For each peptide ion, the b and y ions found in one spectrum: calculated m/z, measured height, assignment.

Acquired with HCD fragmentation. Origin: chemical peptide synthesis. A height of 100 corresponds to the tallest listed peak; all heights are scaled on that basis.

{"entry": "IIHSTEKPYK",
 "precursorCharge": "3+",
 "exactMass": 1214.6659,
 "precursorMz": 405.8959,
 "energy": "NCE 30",
 "m_z": [147.113, 204.118, 227.175, 310.176, 364.234, 407.229, 495.256, 535.324, 551.798, 765.414, 852.446],
 "i": [32, 11, 5, 16, 9, 54, 100, 10, 23, 9, 34],
 "assignment": ["y1", "y3^2", "b2", "y2", "b3", "y3", "y8^2", "y4", "y9^2", "y6", "y7"]}

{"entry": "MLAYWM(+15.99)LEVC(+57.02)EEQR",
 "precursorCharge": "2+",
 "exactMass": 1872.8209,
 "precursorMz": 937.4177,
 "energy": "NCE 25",
 "m_z": [175.119, 245.132, 303.178, 316.169, 432.220, 479.232, 561.263, 665.312, 698.305, 721.293, 779.837, 812.347, 815.355, 820.362, 871.897, 925.431, 949.404, 1054.474, 1062.488, 1153.542, 1209.524, 1395.603, 1558.667],
 "i": [16, 40, 19, 84, 10, 26, 25, 18, 33, 100, 44, 32, 23, 64, 10, 24, 97, 22, 94, 9, 86, 64, 18],
 "assignment": ["y1", "b2", "y2", "b3", "y3", "b4", "y4", "b5", "y10^2", "y5", "y11^2", "b6", "y12^2", "y6", "y13^2", "b7", "y7", "b8", "y8", "b9", "y9", "y10", "y11"]}

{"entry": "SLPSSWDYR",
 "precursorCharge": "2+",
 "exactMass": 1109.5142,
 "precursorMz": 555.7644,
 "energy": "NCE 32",
 "m_z": [175.119, 201.123, 338.182, 453.209, 455.706, 472.240, 639.289, 813.353, 910.405],
 "i": [23, 26, 63, 6, 100, 6, 11, 44, 54],
 "assignment": ["y1", "b2", "y2", "y3", "y7^2", "b5", "y4", "y6", "y7"]}

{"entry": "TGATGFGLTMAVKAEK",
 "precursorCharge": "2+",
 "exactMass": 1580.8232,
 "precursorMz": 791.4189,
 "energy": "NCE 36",
 "m_z": [147.113, 159.076, 230.114, 276.155, 331.161, 347.193, 475.287, 574.356, 645.393, 776.433, 877.481, 990.565, 1047.587, 1194.655, 1251.677],
 "i": [37, 100, 78, 15, 10, 54, 91, 31, 48, 46, 65, 16, 78, 25, 45],
 "assignment": ["y1", "b2", "b3", "y2", "b4", "y3", "y4", "y5", "y6", "y7", "y8", "y9", "y10", "y11", "y12"]}

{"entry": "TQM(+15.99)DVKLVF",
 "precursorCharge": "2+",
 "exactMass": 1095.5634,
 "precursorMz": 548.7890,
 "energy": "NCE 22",
 "m_z": [166.086, 230.114, 265.155, 360.173, 377.149, 378.239, 416.715, 466.250, 492.176, 498.265, 506.334, 591.244, 605.402, 719.339, 720.429, 832.423, 867.464, 931.492],
 "i": [56, 52, 20, 2, 5, 2, 34, 100, 6, 11, 11, 23, 5, 8, 9, 39, 53, 44],
 "assignment": ["y1", "b2", "y2", "b6^2", "b3", "y3", "b7^2", "b8^2", "b4", "y8^2", "y4", "b5", "y5", "b6", "y6", "b7", "y7", "b8"]}

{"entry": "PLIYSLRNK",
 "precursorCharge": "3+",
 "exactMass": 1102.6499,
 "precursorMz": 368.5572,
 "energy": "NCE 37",
 "m_z": [147.113, 211.144, 261.156, 324.228, 390.722, 417.257, 530.341, 617.373, 780.436, 893.520],
 "i": [13, 50, 8, 6, 10, 8, 15, 83, 100, 12],
 "assignment": ["y1", "b2", "y2", "b3", "y6^2", "y3", "y4", "y5", "y6", "y7"]}

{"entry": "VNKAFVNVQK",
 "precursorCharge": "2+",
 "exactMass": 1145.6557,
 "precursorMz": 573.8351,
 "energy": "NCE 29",
 "m_z": [147.113, 275.171, 467.279, 524.301, 587.351, 734.420, 805.457, 933.552],
 "i": [100, 12, 35, 37, 13, 50, 86, 13],
 "assignment": ["y1", "y2", "y8^2", "y9^2", "y5", "y6", "y7", "y8"]}

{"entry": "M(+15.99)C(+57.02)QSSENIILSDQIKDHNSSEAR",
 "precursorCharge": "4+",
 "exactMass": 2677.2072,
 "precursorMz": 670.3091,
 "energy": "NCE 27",
 "m_z": [175.119, 246.156, 308.073, 400.686, 436.132, 458.199, 462.231, 496.234, 522.247, 523.164, 533.929, 549.263, 571.624, 578.789, 609.318, 610.196, 642.818, 647.333, 663.306, 672.644, 690.347, 700.332, 710.658, 719.357, 739.239, 743.848, 748.368, 791.054, 800.390, 811.693, 844.398, 853.281, 856.932, 913.474, 915.391, 939.932, 966.366, 970.495, 1043.486, 1079.450, 1122.049],
 "i": [1, 5, 5, 1, 4, 1, 1, 3, 3, 3, 9, 3, 9, 3, 2, 2, 5, 2, 5, 1, 2, 10, 1, 3, 5, 55, 11, 4, 100, 1, 2, 29, 51, 5, 3, 1, 19, 3, 2, 3, 1],
 "assignment": ["y1", "y2", "b2", "y7^2", "b3", "y8^2", "y4", "y13^3", "y9^2", "b4", "y14^3", "y5", "y15^3", "y10^2", "y16^3", "b5", "y11^2", "y17^3", "y6", "b17^3", "y18^3", "y12^2", "b18^3", "y19^3", "b6", "y13^2", "y20^3", "y21^3", "y14^2", "b21^3", "y22^3", "b7", "y15^2", "y16^2", "y8", "b16^2", "b8", "y17^2", "y9", "b9", "y20^2"]}

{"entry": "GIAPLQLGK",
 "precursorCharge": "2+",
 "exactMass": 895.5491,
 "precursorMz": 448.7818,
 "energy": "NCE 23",
 "m_z": [147.113, 171.113, 204.134, 242.150, 317.218, 328.211, 339.203, 363.729, 445.277, 452.287, 558.361, 580.345, 655.414, 693.429, 726.451],
 "i": [2, 48, 3, 25, 2, 56, 3, 59, 3, 1, 7, 1, 100, 1, 74],
 "assignment": ["y1", "b2", "y2", "b3", "y3", "y6^2", "b4", "y7^2", "y4", "b5", "y5", "b6", "y6", "b7", "y7"]}

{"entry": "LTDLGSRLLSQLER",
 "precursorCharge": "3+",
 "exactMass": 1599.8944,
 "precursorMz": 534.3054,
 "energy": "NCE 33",
 "m_z": [175.119, 215.139, 304.162, 330.166, 372.206, 417.246, 428.748, 443.250, 500.271, 507.806, 545.304, 551.322, 579.833, 592.835, 632.336, 636.375, 693.889, 713.899, 743.405, 744.412, 745.420, 856.489, 858.504, 969.573, 1056.605, 1184.663],
 "i": [6, 10, 1, 6, 1, 1, 1, 1, 1, 1, 1, 3, 37, 1, 6, 53, 100, 1, 1, 65, 15, 1, 2, 1, 1, 1],
 "assignment": ["y1", "b2", "y2", "b3", "b7^2", "y3", "b8^2", "b4", "b5", "y8^2", "y4", "y9^2", "y10^2", "b11^2", "y5", "y11^2", "y12^2", "b13^2", "b7", "y13^2", "y6", "b8", "y7", "b9", "b10", "b11"]}

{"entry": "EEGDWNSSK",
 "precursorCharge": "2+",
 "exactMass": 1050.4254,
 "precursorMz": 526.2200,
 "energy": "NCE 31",
 "m_z": [147.113, 234.145, 259.092, 321.177, 435.220, 621.299, 736.326, 793.348, 905.327, 922.390],
 "i": [43, 26, 9, 49, 53, 69, 23, 100, 7, 17],
 "assignment": ["y1", "y2", "b2", "y3", "y4", "y5", "y6", "y7", "b8", "y8"]}

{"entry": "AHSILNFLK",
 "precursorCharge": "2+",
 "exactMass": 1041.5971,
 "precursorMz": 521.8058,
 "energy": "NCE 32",
 "m_z": [147.113, 209.103, 260.197, 261.158, 296.135, 318.677, 392.211, 407.265, 409.219, 486.287, 521.308, 522.303, 634.392, 636.346, 747.476, 783.415, 834.508, 896.499, 971.567],
 "i": [21, 100, 9, 1, 14, 1, 2, 7, 4, 34, 11, 17, 12, 12, 14, 13, 75, 3, 1],
 "assignment": ["y1", "b2", "y2", "y4^2", "b3", "b6^2", "b7^2", "y3", "b4", "y8^2", "y4", "b5", "y5", "b6", "y6", "b7", "y7", "b8", "y8"]}

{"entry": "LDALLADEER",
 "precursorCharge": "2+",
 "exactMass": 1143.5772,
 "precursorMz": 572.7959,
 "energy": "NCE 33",
 "m_z": [175.119, 229.118, 300.155, 304.162, 310.138, 366.680, 413.239, 423.222, 433.204, 526.324, 548.231, 597.361, 619.268, 732.352, 845.436, 916.473, 1031.500],
 "i": [11, 63, 91, 15, 1, 2, 19, 1, 21, 2, 22, 1, 89, 100, 27, 34, 18],
 "assignment": ["y1", "b2", "b3", "y2", "y5^2", "y6^2", "b4", "y7^2", "y3", "b5", "y4", "b6", "y5", "y6", "y7", "y8", "y9"]}

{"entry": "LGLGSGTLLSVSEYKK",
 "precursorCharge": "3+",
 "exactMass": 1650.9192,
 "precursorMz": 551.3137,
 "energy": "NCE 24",
 "m_z": [147.113, 171.113, 275.208, 284.197, 327.676, 341.218, 420.727, 428.250, 438.271, 477.269, 533.811, 567.314, 584.335, 586.320, 612.845, 654.346, 656.361, 684.872, 699.404, 741.414, 753.414, 769.925, 812.488, 840.446, 899.520, 953.530, 1066.614, 1167.662],
 "i": [2, 14, 1, 5, 1, 1, 2, 1, 1, 2, 1, 1, 1, 1, 7, 6, 15, 88, 3, 52, 3, 100, 1, 10, 1, 5, 2, 1],
 "assignment": ["y1", "b2", "y2", "b3", "y5^2", "b4", "y7^2", "b5", "y3", "y8^2", "y9^2", "y4", "y10^2", "b7", "y11^2", "y5", "y12^2", "y13^2", "b8", "y14^2", "y6", "y15^2", "b9", "y7", "b10", "y8", "y9", "y10"]}